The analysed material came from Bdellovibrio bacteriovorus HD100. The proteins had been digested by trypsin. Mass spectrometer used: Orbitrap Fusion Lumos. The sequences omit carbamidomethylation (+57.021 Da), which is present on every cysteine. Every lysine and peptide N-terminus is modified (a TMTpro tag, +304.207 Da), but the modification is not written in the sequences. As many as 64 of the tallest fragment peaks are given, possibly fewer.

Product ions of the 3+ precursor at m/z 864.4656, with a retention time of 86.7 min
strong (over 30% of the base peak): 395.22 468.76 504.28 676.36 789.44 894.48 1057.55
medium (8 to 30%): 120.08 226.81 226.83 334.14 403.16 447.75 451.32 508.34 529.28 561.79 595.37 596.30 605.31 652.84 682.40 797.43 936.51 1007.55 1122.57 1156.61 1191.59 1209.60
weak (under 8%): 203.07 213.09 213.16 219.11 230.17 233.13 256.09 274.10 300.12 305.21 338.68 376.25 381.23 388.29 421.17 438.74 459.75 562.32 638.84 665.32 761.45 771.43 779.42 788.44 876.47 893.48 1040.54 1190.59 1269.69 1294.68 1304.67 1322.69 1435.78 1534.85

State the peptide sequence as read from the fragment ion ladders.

Precursor m/z = 864.4656, charge = 3+, neutral mass = 2590.375 Da.

From a start of water plus a proton (19.018), the y ions read from the C-terminal end:
y1 451.32: +432.30 = K(+304.21)
y2 508.34: +57.02 = G
y3 595.37: +87.03 = S
y4 682.40: +87.03 = S
y5 797.43: +115.03 = D
y6 894.48: +97.05 = P
y7 1057.55: +163.07 = Y
y8 1156.61: +99.06 = V
y9 1269.69: +113.08 = L/I
Last y -> MH+ (whole peptide): 1321.69 = an open gap

b series, N-terminal end first, starting from the mass of a proton (1.007):
b1 376.25: +375.24 = A with the terminal +304.21
b 562.32: +186.07 = maybe W, or A + D, or E + G; order not shown
b 676.36: +114.04 = N
b 789.44: +113.08 = L/I
b 936.51: +147.07 = F
b 1007.55: +71.04 = A
b 1122.57: +115.02 = D
b 1209.60: +87.03 = S
b 1322.69: +113.09 = L/I
b 1435.78: +113.09 = L/I
b 1534.85: +99.07 = V

These singly charged ions give only part of the sequence: A<186.07>NLFADSLLVYPDSSGK. L = Leu or Ile.

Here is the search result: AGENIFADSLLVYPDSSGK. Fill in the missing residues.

GE accounts for the 186.07 gap (calc. 186.064).
Whole peptide: calculated 2590.378 Da, measured 2590.375.

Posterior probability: 0.99
Peak labels:
451.32	y1
508.34	y2
595.37	y3
682.40	y4
797.43	y5
894.48	y6
447.75	y6^2
1057.55	y7
529.28	y7^2
1156.61	y8
1269.69	y9
376.25	b1
562.32	b3
676.36	b4
789.44	b5
936.51	b6
1007.55	b7
1122.57	b8
1209.60	b9
1322.69	b10
1435.78	b11
1534.85	b12
779.42	y5-H2O
876.47	y6-H2O
438.74	y6-H2O^2
771.43	b5-H2O
1191.59	b9-H2O
1304.67	b10-H2O
761.45	a5
203.07	DS internal
213.09	PD internal
213.16	LV internal
219.11	FA internal
256.09	ADS-H2O internal
274.10	ADS internal
300.12	PDS internal
334.14	FAD internal
421.17	FADS internal
120.08	immonium F
305.21	intact tag